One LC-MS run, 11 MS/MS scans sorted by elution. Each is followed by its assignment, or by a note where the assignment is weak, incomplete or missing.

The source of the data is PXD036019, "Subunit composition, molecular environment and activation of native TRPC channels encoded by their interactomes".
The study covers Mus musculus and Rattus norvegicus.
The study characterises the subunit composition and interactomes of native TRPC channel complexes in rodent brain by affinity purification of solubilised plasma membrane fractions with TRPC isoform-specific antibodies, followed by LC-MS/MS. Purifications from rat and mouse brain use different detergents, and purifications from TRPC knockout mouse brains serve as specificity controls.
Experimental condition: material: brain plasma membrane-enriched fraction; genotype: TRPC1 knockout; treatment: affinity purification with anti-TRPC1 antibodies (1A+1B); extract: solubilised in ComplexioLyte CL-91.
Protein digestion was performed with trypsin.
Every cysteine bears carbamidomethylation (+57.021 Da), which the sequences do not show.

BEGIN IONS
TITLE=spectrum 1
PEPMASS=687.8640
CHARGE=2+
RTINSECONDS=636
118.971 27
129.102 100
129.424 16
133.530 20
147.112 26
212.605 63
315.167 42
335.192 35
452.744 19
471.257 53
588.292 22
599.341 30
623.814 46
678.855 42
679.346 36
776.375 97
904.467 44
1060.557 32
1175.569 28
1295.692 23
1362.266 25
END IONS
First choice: KADGVKPQTN[Deamidated]STK [80%]; else KADGVKPQ[Deamidated]TNSTK [20%]
Too few site-determining ions to place the modification firmly.
Observed mass: 1373.713 Da
Peak assignments for the first candidate:
129.102 → y1-18
147.112 → y1
315.167 → b3
335.192 → y3
452.744 → y8^2+
471.257 → b5
588.292 → y11^2+
599.341 → b6
623.814 → y12^2+
678.855 → precursor-18^2+
679.346 → precursor-18^2+ isotope
776.375 → y7
904.467 → y8
1060.557 → y10
1175.569 → y11

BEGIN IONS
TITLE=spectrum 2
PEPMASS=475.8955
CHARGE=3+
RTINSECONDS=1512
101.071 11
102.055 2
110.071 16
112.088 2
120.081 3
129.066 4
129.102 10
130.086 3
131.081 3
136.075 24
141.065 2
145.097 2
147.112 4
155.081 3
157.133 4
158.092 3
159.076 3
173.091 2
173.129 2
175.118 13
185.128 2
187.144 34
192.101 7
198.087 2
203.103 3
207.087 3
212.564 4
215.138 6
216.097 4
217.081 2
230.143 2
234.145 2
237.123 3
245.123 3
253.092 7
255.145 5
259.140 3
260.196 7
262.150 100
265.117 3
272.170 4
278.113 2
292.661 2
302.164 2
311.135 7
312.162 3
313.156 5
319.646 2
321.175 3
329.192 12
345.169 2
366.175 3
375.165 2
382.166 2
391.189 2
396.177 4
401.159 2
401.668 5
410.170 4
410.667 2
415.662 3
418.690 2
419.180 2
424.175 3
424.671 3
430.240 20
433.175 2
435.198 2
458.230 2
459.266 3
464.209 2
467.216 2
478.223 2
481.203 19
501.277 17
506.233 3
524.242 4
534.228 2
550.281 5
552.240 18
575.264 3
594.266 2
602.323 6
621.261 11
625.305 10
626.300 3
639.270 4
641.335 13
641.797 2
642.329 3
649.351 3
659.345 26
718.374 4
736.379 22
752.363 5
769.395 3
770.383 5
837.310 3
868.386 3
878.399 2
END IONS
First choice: [Formyl]-HSLDASQGTATGPR [60%]; else HS[Formyl]LDASQGTATGPR [25%]
Too few site-determining ions to place the modification firmly.
Observed mass: 1424.665 Da
Peak assignments for the first candidate:
101.071 → Imm-Q
110.071 → Imm-H
112.088 → Imm-R-17
158.092 → y1-17
175.118 → y1
253.092 → b2
255.145 → y2-17
272.170 → y2
292.661 → y6-18^2+
311.135 → b6-18^2+
312.162 → y3-17
321.175 → y7-18^2+
329.192 → y3
366.175 → b3
375.165 → b7-18^2+
430.240 → y4
481.203 → b4
501.277 → y5
524.242 → a5
534.228 → b5-18
552.240 → b5
602.323 → y6
621.261 → b6-18
639.270 → b6
641.335 → y7-18
642.329 → y7-18 isotope
659.345 → y7
769.395 → y8-18
770.383 → y8-17

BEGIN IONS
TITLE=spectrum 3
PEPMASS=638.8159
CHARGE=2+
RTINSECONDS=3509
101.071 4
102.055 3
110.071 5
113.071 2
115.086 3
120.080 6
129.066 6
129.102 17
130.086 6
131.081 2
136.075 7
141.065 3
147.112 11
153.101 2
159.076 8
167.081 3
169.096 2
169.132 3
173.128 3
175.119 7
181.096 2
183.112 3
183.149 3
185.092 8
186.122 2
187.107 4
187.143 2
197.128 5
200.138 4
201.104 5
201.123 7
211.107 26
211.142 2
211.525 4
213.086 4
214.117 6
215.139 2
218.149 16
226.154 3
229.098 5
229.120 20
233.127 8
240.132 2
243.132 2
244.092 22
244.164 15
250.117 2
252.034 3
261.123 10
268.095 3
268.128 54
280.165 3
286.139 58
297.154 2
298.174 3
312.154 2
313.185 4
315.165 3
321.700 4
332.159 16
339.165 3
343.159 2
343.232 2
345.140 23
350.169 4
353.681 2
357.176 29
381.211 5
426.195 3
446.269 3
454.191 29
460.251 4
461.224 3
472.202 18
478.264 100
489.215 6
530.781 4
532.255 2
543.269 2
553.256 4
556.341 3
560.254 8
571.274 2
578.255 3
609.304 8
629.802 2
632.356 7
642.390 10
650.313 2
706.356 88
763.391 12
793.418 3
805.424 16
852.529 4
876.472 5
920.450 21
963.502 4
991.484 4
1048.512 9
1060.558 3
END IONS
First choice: [Formyl]-VTGADVPMPYAK [80%]; else VT[Formyl]GADVPMPYAK [10%]
Too few site-determining ions to place the modification firmly.
Observed mass: 1275.617 Da
Peak assignments for the first candidate:
101.071 → GA-28 internal
129.066 → GA internal
129.102 → y1-18
130.086 → y1-17
131.081 → TG-28 internal
136.075 → Imm-Y
141.065 → TG-18 internal
147.112 → y1
159.076 → TG internal
169.132 → VP-28 internal
197.128 → VP internal
200.138 → y2-18
201.104 → PM-28 internal
201.123 → a2
211.107 → b2-18
218.149 → y2
229.098 → PM internal
229.120 → b2
233.127 → PY-28 internal
244.092 → GAD internal
261.123 → PY internal
268.128 → b3-18
286.139 → b3
312.154 → DVP internal
332.159 → PYA internal
339.165 → b4-18
343.159 → GADV internal
345.140 → TGAD internal
353.681 → y6^2+
357.176 → b4
381.211 → y3
454.191 → b5-18
460.251 → y4-18
472.202 → b5
478.264 → y4
489.215 → PMPY internal
543.269 → a6
553.256 → b6-18
560.254 → PMPYA internal
571.274 → b6
609.304 → y5
629.802 → precursor-18^2+
650.313 → b7-18
706.356 → y6
805.424 → y7
920.450 → y8
991.484 → y9
1048.512 → y10

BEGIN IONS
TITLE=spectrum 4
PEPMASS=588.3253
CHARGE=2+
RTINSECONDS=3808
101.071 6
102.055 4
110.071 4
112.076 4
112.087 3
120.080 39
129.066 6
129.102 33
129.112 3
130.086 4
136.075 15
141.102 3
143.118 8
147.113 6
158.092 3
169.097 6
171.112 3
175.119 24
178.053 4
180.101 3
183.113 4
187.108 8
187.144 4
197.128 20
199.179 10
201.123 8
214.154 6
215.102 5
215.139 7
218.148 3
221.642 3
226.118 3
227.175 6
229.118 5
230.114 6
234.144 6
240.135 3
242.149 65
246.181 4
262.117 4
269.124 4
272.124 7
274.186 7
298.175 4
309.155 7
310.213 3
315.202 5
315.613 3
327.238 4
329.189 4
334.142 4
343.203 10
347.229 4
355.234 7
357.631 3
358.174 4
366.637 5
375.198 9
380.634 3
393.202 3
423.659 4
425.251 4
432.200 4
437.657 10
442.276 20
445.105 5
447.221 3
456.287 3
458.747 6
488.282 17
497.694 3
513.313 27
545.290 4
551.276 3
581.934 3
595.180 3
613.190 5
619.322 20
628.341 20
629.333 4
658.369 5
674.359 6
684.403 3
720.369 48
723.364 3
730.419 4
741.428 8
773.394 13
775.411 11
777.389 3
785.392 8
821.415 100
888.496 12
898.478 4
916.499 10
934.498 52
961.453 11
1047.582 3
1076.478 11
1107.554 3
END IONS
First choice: GAILTTMLAT[Formyl]R [90%]
Elemental formula: C50H90N14O16S | Precursor error: -1.7 ppm | Cleavages seen: 8 of 10 | Observed mass: 1174.636 Da
Peak assignments:
101.071 → a2
112.087 → Imm-R-17
129.066 → b2
129.112 → Imm-R
158.092 → y1-17
175.119 → y1
187.144 → LT-28 internal
197.128 → LT-18 internal
199.179 → IL-28 internal
214.154 → a3
215.139 → LT internal
227.175 → IL internal
242.149 → b3
327.238 → a4
334.142 → TTM internal
355.234 → b4
358.174 → y3-17
375.198 → y3
447.221 → LTTM internal
458.747 → y8-18^2+
488.282 → y4
619.322 → y5
720.369 → y6
821.415 → y7
934.498 → y8
1047.582 → y9

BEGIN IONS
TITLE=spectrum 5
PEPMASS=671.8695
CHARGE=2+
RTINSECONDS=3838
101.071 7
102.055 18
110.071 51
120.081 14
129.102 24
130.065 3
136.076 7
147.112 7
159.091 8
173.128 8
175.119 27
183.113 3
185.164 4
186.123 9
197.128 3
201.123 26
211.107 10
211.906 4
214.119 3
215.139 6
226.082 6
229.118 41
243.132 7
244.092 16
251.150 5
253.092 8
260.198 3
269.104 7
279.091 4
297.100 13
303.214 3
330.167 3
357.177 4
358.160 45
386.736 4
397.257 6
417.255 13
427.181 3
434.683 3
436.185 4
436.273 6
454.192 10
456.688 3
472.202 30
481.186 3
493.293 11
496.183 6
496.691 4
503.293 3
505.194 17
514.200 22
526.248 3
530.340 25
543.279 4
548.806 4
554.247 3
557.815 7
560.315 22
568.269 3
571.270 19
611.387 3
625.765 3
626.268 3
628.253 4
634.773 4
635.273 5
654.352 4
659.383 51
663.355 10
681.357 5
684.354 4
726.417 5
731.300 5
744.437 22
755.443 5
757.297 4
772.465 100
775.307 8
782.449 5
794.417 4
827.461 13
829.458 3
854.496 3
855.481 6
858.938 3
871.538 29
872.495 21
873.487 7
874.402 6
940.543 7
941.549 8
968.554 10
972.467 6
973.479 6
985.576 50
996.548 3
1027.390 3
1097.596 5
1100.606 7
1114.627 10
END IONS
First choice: [Formyl]-SLENVLEINKR [65%]; else S[Formyl]LENVLEINKR [20%]
Too few site-determining ions to place the modification firmly.
Observed mass: 1341.724 Da
Peak assignments for the first candidate:
102.055 → Imm-E
175.119 → y1
186.123 → NV-28 internal
201.123 → a2
211.107 → b2-18
214.119 → NV internal
215.139 → LE-28 internal
226.082 → EN-18 internal
229.118 → b2
243.132 → LE internal
244.092 → EN internal
303.214 → y2
330.167 → a3
357.177 → LEN internal
358.160 → b3
386.736 → y6^2+
417.255 → y3
436.273 → y7^2+
454.192 → b4-18
472.202 → b4
493.293 → y8^2+
530.340 → y4
543.279 → a5
548.806 → y9-18^2+
554.247 → b5-17
557.815 → y9^2+
571.270 → b5
659.383 → y5
663.355 → precursor-17^2+
684.354 → b6
755.443 → y6-17
772.465 → y6
871.538 → y7
968.554 → y8-17
985.576 → y8
1097.596 → y9-17
1114.627 → y9

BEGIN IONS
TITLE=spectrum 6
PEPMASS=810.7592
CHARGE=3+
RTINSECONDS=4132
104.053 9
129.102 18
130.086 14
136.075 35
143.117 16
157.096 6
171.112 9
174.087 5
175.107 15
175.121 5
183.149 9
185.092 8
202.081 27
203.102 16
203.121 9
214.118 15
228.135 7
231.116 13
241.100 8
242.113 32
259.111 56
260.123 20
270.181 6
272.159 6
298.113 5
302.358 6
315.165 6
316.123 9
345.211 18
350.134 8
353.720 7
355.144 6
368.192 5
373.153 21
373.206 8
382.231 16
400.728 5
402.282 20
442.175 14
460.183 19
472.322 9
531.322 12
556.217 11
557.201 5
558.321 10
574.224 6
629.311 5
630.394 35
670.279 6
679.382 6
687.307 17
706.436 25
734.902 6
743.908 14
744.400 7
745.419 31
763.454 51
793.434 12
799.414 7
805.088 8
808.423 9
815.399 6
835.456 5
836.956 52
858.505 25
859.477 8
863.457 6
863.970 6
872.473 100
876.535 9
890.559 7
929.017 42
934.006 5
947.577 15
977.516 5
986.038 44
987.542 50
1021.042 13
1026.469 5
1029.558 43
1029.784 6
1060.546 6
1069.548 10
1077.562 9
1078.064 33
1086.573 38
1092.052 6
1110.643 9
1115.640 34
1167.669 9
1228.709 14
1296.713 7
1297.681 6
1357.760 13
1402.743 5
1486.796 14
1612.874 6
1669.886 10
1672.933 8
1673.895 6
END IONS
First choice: [Formyl]-MVNSNLASVEELKEIDVEVRK [65%]
Observed mass: 2429.256 Da
Peak assignments:
104.053 → Imm-M
129.102 → y1-18
130.086 → y1-17
174.087 → NS-28 internal
202.081 → NS internal
214.118 → VN internal
228.135 → NL internal
231.116 → a2
241.100 → b2-18
259.111 → b2
272.159 → LAS internal
298.113 → NSN-18 internal
315.165 → SNL internal
316.123 → NSN internal
355.144 → b3-18
373.153 → b3
373.206 → y6^2+
402.282 → y3
442.175 → b4-18
460.183 → b4
531.322 → y4
556.217 → b5-18
557.201 → b5-17
558.321 → y9^2+
574.224 → b5
630.394 → y5
670.279 → b6-17
679.382 → y11^2+
687.307 → b6
734.902 → y12-18^2+
743.908 → y12^2+
744.400 → y12^2+ isotope
745.419 → y6
793.434 → y13^2+
805.088 → precursor-17^3+
836.956 → y14^2+
858.505 → y7
863.457 → y15-18^2+
863.970 → y15-17^2+
872.473 → y15^2+
929.017 → y16^2+
977.516 → y17-17^2+
986.038 → y17^2+
987.542 → y8
1021.042 → y18-17^2+
1029.558 → y18^2+
1077.562 → y19-18^2+
1078.064 → y19-17^2+
1086.573 → y19^2+
1115.640 → y9
1228.709 → y10
1357.760 → y11
1486.796 → y12
1672.933 → y14

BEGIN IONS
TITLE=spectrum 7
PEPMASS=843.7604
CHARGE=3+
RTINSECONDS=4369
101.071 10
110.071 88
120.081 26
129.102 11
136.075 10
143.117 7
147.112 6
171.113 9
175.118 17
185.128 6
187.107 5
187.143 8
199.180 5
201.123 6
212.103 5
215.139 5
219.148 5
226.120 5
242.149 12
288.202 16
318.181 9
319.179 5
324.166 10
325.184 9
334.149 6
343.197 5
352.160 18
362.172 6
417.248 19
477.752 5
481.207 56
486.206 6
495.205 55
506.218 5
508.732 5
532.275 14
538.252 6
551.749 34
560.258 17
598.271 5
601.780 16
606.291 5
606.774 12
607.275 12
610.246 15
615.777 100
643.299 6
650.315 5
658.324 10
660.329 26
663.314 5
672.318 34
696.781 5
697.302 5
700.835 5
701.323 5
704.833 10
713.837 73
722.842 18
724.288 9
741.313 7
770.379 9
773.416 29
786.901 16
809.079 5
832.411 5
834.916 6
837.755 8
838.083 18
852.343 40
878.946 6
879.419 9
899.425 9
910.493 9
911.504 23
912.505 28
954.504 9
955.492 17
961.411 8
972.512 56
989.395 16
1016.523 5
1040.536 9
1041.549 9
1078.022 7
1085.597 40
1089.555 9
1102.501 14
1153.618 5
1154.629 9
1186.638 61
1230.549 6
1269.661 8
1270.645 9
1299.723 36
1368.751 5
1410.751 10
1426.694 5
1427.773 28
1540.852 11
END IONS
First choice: [Formyl]-VSHEENQHLQLTIQALQDELR [65%]; else VS[Formyl]HEENQHLQLTIQALQDELR [20%]
Too few site-determining ions to place the modification firmly.
Observed mass: 2528.259 Da
Peak assignments for the first candidate:
101.071 → Imm-Q
110.071 → Imm-H
175.118 → y1
185.128 → AL internal
187.107 → a2
187.143 → LT-28 internal
215.139 → LT internal
242.149 → LQ internal
288.202 → y2
324.166 → a3
325.184 → QLT-18 internal
334.149 → b3-18
343.197 → QLT internal
352.160 → b3
417.248 → y3
477.752 → y8-18^2+
481.207 → b4
486.206 → b8-18^2+
495.205 → b8^2+
532.275 → y4
551.749 → b9^2+
606.774 → b10-18^2+
607.275 → b10-17^2+
610.246 → b5
615.777 → b10^2+
643.299 → y5-17
660.329 → y5
663.314 → b11-18^2+
672.318 → b11^2+
713.837 → b12-18^2+
722.842 → b12^2+
724.288 → b6
770.379 → b13-18^2+
773.416 → y6
837.755 → precursor-18^3+
838.083 → precursor-17^3+
852.343 → b7
878.946 → b15^2+
954.504 → y8-18
955.492 → y8-17
961.411 → a8
972.512 → y8
989.395 → b8
1016.523 → y17-17^2+
1085.597 → y9
1089.555 → y18^2+
1102.501 → b9
1186.638 → y10
1230.549 → b10
1299.723 → y11
1410.751 → y12-17
1427.773 → y12
1540.852 → y13

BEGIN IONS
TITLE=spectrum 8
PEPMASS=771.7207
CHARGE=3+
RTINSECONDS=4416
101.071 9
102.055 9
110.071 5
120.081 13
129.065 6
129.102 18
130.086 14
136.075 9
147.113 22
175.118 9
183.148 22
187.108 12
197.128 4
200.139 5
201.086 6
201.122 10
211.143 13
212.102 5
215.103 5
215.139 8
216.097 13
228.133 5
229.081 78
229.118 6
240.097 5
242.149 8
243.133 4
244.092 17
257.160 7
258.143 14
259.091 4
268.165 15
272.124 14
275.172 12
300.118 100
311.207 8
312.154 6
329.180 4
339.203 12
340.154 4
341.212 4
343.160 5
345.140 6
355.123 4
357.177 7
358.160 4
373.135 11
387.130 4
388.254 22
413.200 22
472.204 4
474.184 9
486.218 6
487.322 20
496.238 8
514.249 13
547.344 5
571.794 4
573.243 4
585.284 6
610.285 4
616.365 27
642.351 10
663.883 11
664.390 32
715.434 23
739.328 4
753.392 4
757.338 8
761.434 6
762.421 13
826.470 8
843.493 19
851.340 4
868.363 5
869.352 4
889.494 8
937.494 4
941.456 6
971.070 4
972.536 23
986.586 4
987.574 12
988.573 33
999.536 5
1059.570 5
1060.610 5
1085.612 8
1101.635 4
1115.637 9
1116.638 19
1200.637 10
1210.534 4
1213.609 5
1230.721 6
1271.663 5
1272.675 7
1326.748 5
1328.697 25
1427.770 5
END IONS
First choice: [Formyl]-EAALTNEEVGADLEQVEVLQK [90%]
Elemental formula: C98H161N25O39 | Precursor error: +0.8 ppm | Cleavages seen: 18 of 20 | Observed mass: 2312.140 Da
Peak assignments:
101.071 → Imm-Q
102.055 → Imm-E
129.065 → GA internal
129.102 → y1-18
130.086 → y1-17
147.113 → y1
197.128 → LT-18 internal
200.139 → QV-28 internal
201.086 → a2
201.122 → EV-28 internal
215.139 → LT internal
216.097 → TN internal
228.133 → QV internal
229.081 → b2
229.118 → EV internal
242.149 → LQ internal
243.133 → LE internal
244.092 → NE internal
257.160 → y2-18
258.143 → y2-17
259.091 → EE internal
272.124 → a3
275.172 → y2
300.118 → b3
329.180 → LTN internal
340.154 → EEV-18 internal
341.212 → VLQ internal
343.160 → VGAD internal
345.140 → TNE internal
355.123 → NEE-18 internal
357.177 → EQV internal
358.160 → EEV internal
373.135 → NEE internal
388.254 → y3
413.200 → b4
472.204 → NEEV internal
474.184 → TNEE internal
486.218 → DLEQ internal
487.322 → y4
496.238 → b5-18
514.249 → b5
610.285 → b6-18
616.365 → y5
715.434 → y6
739.328 → b7-18
757.338 → b7
826.470 → y7-17
843.493 → y7
868.363 → b8-18
869.352 → b8-17
972.536 → y8
1085.612 → y9
1200.637 → y10
1210.534 → b12-18
1271.663 → y11
1272.675 → y11 isotope
1328.697 → y12
1427.770 → y13

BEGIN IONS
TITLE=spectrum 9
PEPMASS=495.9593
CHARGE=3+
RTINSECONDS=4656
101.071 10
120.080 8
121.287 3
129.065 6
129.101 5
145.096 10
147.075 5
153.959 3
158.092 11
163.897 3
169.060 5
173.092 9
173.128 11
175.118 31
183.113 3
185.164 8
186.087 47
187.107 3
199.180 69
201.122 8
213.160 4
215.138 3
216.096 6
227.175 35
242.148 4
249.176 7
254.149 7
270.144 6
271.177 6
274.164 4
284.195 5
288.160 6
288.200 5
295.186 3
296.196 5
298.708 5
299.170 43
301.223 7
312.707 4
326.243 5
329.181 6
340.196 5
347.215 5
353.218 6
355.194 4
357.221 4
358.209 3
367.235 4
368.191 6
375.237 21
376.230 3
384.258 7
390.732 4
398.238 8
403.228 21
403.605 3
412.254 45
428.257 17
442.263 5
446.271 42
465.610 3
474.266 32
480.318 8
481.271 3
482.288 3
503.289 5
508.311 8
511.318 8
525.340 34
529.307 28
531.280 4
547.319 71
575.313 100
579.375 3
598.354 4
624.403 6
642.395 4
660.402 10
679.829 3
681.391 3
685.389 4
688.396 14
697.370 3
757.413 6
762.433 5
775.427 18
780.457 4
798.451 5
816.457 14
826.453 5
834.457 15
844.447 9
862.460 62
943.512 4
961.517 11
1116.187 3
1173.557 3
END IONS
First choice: LIGQIVSS[Formyl]ITASLR [45%]; else LIGQIVSSIT[Formyl]ASLR [40%]
Too few site-determining ions to place the modification firmly.
Observed mass: 1484.856 Da
Peak assignments for the first candidate:
101.071 → Imm-Q
145.096 → TA-28 internal
158.092 → y1-17
173.092 → TA internal
173.128 → SL-28 internal
175.118 → y1
183.113 → SL-18 internal
185.164 → IV-28 internal
186.087 → GQ internal
187.107 → VS internal
199.180 → a2
201.122 → SL internal
213.160 → IV internal
215.138 → IT internal
227.175 → b2
242.148 → QI internal
271.177 → y2-17
274.164 → y5^2+
284.195 → b3
288.200 → y2
299.170 → IGQ internal
357.221 → y3-18
358.209 → y3-17
375.237 → y3
384.258 → a4
398.238 → GQIV internal
412.254 → b4
428.257 → y4-18
446.271 → y4
481.271 → y9^2+
508.311 → b5-17
525.340 → b5
529.307 → y5-18
547.319 → y5
624.403 → b6
642.395 → y6-18
660.402 → y6
757.413 → y7-18
775.427 → y7
844.447 → y8-18
862.460 → y8
943.512 → y9-18
961.517 → y9

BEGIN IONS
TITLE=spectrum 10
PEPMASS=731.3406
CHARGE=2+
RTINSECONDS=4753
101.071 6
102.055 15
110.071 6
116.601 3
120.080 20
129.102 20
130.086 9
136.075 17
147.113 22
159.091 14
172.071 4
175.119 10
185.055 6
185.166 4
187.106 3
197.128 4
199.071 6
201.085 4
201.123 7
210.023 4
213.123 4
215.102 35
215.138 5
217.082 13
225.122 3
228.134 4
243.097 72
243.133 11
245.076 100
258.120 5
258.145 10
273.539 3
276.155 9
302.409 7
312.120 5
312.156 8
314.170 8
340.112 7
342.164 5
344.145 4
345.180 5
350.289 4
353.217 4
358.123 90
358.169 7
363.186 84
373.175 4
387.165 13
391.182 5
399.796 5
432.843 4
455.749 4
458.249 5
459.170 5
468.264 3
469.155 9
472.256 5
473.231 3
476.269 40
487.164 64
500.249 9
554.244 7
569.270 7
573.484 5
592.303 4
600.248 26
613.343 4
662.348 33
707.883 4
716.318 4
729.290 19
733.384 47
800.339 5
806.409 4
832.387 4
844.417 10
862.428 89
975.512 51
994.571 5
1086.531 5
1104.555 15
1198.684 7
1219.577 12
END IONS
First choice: [Formyl]-DVDEIEAWISEK [85%]
Elemental formula: C64H96N14O25 | Precursor error: -0.3 ppm | Cleavages seen: 10 of 11 | Observed mass: 1460.667 Da
Peak assignments:
102.055 → Imm-E
129.102 → y1-18
130.086 → y1-17
147.113 → y1
159.091 → Imm-W
199.071 → SE-18 internal
201.085 → EA internal
201.123 → IS internal
215.102 → a2
215.138 → EI-28 internal
217.082 → SE internal
225.122 → EI-18 internal
243.097 → b2
243.133 → EI internal
245.076 → DE internal
258.120 → AW internal
258.145 → y2-18
276.155 → y2
314.170 → IEA internal
340.112 → b3-18
344.145 → VDE internal
345.180 → y3-18
358.123 → b3
363.186 → y3
387.165 → EAW internal
459.170 → a4
469.155 → b4-18
476.269 → y4
487.164 → b4
500.249 → IEAW internal
600.248 → b5
662.348 → y5
729.290 → b6
733.384 → y6
844.417 → y7-18
862.428 → y7
975.512 → y8
1086.531 → y9-18
1104.555 → y9
1219.577 → y10

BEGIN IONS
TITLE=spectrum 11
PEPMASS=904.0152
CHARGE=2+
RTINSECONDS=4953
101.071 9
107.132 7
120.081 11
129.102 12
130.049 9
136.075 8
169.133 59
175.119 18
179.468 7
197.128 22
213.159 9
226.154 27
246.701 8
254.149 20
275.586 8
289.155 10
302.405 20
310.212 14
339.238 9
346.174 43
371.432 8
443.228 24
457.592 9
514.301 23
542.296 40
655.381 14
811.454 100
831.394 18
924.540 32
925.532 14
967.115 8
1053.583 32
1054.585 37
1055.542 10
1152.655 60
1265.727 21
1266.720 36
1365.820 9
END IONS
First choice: [Formyl]-FLGPVIVEIPHFAALR [90%]
Elemental formula: C88H135N21O20 | Precursor error: -1.9 ppm | Cleavages seen: 9 of 15 | Observed mass: 1806.016 Da
Peak assignments:
120.081 → Imm-F
169.133 → PV-28 internal
175.119 → y1
197.128 → PV internal
213.159 → VI internal
254.149 → GPV internal
289.155 → b2
310.212 → PVI internal
346.174 → b3
443.228 → b4
514.301 → a5
542.296 → b5
655.381 → b6
811.454 → y7
924.540 → y8
925.532 → y8 isotope
1053.583 → y9
1054.585 → y9 isotope
1152.655 → y10
1265.727 → y11